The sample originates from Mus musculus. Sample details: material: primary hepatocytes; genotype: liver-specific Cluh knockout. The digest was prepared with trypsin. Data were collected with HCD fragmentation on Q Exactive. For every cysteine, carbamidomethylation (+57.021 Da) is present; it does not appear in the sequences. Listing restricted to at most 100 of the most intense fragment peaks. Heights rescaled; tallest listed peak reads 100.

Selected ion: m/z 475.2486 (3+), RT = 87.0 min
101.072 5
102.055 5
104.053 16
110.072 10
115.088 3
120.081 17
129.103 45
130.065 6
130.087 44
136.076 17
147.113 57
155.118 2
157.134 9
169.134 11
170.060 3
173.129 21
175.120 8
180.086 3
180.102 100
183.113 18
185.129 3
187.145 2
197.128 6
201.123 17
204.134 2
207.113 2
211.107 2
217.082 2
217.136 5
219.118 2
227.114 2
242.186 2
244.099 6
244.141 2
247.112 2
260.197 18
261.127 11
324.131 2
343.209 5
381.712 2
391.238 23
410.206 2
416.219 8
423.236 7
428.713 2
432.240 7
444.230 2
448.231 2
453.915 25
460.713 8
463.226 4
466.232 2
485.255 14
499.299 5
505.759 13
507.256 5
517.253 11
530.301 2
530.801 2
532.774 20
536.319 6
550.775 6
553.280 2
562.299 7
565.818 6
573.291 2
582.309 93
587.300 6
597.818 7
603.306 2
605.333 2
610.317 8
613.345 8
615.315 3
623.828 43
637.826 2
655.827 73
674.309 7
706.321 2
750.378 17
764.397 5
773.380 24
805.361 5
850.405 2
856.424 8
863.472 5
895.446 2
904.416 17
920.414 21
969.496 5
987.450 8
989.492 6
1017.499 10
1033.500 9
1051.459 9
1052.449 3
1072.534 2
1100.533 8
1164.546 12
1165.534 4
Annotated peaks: y1 = 147.113; y2 = 260.197; y3 = 391.238; y5 = 605.333; y9(2+) = 532.774; y10(2+) = 582.309; y11(2+) = 655.827; b2 = 261.127; b7(2+) = 410.206; b9 = 1033.500; b9(2+) = 517.253; b10 = 1164.546; y1-18 = 129.103; y1-17 = 130.087; y2-18 = 242.186; y11-64(2+) = 623.828; b2-64 = 197.128; b9-64 = 969.496; prec-64(3+) = 453.915; internal VSR = 343.209; immonium E = 102.055; immonium M = 104.053
ID: IM(ox)VSRSEVDMLK
Confidence: high, 99%
Formula: C59H106N16O20S2 | Theoretical neutral mass: 1422.7211 Da | Precursor error: +2.0 ppm | Explained intensity: 47% | Bond coverage: 7 of 11 | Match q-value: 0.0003 | Protein match: Annexin A2 (Anxa2, P07356) | Location: 291-302 | Taxon: Mus musculus | Measured neutral mass: 1422.724 Da | Stretches of unproven order: S4-E7, V8-D9